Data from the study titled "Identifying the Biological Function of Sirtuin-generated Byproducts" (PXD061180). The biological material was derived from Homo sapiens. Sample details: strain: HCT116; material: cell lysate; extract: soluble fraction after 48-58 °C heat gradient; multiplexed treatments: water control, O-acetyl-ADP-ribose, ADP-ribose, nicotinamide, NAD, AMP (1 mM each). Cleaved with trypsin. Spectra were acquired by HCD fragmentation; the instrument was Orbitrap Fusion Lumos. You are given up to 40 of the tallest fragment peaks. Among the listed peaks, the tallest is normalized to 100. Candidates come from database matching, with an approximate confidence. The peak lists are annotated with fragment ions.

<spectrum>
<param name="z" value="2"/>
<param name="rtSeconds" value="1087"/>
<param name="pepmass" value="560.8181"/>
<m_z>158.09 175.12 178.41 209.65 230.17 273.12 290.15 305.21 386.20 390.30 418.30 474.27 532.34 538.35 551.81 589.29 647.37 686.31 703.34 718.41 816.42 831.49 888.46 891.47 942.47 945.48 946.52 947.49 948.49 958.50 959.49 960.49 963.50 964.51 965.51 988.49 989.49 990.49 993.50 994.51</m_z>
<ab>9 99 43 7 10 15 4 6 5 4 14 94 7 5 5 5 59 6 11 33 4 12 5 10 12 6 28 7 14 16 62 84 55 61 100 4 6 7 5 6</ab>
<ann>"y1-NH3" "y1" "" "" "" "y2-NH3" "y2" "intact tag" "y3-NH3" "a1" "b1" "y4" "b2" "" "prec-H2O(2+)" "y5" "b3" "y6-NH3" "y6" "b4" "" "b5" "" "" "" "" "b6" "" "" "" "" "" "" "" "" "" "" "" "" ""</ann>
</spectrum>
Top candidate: [TMTpro]-LNDALDR, very strong
Elemental formula: C41[13C]7H82N12[15N]2O16
Calculated monoisotopic mass: 1119.6209 Da
Mass error: +0.7 ppm
Intensity explained: 44%
Cleavages seen: 6 of 6
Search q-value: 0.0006
Residues whose order the peaks leave open: none